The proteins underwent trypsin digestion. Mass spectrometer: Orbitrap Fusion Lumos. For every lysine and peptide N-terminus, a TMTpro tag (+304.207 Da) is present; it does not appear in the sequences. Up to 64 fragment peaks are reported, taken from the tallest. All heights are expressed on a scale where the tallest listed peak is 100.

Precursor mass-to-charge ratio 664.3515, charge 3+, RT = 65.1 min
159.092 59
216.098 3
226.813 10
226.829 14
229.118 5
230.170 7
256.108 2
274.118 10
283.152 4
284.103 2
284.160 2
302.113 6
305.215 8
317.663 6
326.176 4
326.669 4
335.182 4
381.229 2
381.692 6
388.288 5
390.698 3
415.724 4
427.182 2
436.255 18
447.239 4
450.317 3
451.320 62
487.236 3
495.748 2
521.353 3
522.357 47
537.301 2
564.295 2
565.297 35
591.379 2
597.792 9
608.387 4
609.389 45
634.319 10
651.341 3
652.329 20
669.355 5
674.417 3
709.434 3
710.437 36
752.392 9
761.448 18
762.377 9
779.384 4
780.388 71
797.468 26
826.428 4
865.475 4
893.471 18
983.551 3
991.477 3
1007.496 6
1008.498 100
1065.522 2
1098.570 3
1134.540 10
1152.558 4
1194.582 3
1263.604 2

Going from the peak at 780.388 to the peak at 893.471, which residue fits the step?
Subtraction gives 113.083, which matches the residue mass of leucine or isoleucine (L/I) (113.084).

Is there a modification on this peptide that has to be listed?
No, none.

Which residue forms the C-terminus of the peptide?
The residue is lysine (K).

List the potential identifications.
MESQIDWSTSAK
Confidence: firm, 99%

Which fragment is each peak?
[(159.092, "imm(W)"), (216.098, "internal SQ"), (229.118, "internal ID"), (256.108, "internal WS-H2O"), (274.118, "internal WS"), (302.113, "internal DW"), (305.215, "tag ion"), (436.255, "b1"), (451.320, "y1"), (522.357, "y2"), (537.301, "a2"), (565.297, "b2"), (591.379, "y3-H2O"), (609.389, "y3"), (634.319, "b3-H2O"), (652.329, "b3"), (710.437, "y4"), (752.392, "a4"), (762.377, "b4-H2O"), (780.388, "b4"), (797.468, "y5"), (865.475, "a5"), (893.471, "b5"), (983.551, "y6"), (991.477, "b6-NH3"), (1008.498, "b6"), (1098.570, "y7"), (1194.582, "b7"), (1263.604, "b8-H2O")]